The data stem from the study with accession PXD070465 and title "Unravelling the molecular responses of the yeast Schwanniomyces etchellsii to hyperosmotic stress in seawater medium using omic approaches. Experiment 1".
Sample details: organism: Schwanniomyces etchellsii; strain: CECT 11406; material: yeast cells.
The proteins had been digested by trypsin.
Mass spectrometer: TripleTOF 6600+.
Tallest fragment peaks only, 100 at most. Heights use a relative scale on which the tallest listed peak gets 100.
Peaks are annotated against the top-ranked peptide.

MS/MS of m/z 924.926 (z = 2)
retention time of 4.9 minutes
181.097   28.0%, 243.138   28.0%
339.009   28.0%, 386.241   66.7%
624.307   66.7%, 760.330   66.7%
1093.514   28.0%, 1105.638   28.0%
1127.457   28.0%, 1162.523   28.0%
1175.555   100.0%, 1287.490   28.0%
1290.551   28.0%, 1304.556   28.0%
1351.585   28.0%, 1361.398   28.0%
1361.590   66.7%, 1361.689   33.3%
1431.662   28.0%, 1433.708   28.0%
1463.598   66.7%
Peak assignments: 1175.555 (y12) | 386.241 (y4) | 1463.598 (b15) | 243.138 (b2)
Best hit: LESSAADSGDDKEGTPAAK - 60%; alternatively anything else - 40%
Measured neutral mass: 1847.837 Da